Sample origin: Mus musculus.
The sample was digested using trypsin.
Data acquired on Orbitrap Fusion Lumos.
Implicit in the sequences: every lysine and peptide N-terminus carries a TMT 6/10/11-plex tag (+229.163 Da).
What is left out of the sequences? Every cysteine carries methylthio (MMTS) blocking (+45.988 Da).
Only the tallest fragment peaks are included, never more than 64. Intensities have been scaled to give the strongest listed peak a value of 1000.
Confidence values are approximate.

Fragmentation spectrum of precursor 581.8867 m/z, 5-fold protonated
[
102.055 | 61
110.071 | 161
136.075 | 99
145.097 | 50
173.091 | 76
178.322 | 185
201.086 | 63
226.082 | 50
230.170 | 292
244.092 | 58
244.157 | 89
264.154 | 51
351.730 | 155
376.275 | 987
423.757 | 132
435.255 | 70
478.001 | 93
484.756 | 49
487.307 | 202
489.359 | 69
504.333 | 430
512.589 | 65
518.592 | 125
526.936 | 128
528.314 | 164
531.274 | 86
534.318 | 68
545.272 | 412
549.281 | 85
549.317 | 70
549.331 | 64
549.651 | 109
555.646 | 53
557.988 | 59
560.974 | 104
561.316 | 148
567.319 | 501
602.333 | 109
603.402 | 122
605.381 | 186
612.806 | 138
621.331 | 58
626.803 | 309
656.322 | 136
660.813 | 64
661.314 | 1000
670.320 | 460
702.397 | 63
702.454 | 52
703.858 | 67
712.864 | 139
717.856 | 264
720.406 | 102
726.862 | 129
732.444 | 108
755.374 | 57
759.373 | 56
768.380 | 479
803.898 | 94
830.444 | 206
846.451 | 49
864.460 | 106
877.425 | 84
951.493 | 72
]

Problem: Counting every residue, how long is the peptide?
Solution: Length: 20 residues.

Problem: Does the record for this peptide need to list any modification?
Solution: Yes (phosphorylation on Y5).

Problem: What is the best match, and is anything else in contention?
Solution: KDSGY[Phospho]YSLTAENSSGSDTQK
Match confidence: 0.95

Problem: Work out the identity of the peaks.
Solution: 102.055 E immonium; 136.075 Y immonium; 145.097 int. TA-CO; 173.091 int. TA; 201.086 int. AE; 226.082 int. EN-H2O; 230.170 cleaved tag; 244.092 int. EN; 244.157 y_2-NH3^2; 351.730 b_2^2; 376.275 y_1; 423.757 b_4^2; 487.307 y_2-NH3; 504.333 y_2; 545.272 b_5^2; 605.381 y_3; 626.803 b_6^2; 661.314 b_7-H2O^2; 670.320 b_7^2; 702.397 y_4-H2O; 702.454 b_2; 717.856 b_8-H2O^2; 720.406 y_4; 726.862 b_8^2; 768.380 b_9-H2O^2; 803.898 b_10-H2O^2; 846.451 y_6-H2O; 864.460 y_6; 877.425 b_11^2; 951.493 y_7